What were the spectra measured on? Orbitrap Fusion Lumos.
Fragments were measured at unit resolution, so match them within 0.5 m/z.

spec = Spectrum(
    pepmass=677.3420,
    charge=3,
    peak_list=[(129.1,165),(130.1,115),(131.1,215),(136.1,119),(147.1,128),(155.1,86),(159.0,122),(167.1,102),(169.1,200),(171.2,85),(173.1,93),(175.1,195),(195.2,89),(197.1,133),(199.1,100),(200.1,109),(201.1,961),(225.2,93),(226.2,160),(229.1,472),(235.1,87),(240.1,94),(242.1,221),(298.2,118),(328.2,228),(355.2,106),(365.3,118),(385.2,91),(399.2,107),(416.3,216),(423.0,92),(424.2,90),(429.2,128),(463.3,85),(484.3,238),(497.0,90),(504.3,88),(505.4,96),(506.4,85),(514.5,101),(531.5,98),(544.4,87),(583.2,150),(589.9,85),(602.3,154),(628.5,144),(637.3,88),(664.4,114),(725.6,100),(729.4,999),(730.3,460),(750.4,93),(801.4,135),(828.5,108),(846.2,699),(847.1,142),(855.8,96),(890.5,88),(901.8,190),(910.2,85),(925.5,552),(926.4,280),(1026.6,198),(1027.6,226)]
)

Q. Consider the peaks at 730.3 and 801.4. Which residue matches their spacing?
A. Gap of 71.1 observed, consistent with residue mass 71.0 for alanine (A).

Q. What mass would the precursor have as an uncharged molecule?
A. 2029.004 Da, obtained as 3 × (m/z − 1.00728).

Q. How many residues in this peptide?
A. 17 residues.

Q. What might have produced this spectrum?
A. LQLERPVS[Phospho]PEAQADLQR, 99%

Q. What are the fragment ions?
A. 175.1: y1; 225.2: b2-17; 242.1: b2; 355.2: b3; 399.2: y3-17; 416.3: y3; 484.3: b4; 514.5: y9^2; 602.3: y5; 730.3: y6; 750.4: b13^2; 801.4: y7; 846.2: y15-98^2; 910.2: y16-98^2; 1027.6: y9

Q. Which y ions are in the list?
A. y1, y3, y5, y6, y7 and y9.

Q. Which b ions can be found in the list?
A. b2, b3, b4 and b13.

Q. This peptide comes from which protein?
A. NHS-like protein 3 (Nhsl3, A2A7S8), residues 902 to 918.

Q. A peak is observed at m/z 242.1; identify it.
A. Identity of m/z 242.1: b2 - the first 2 residues (LQ), charge 1+.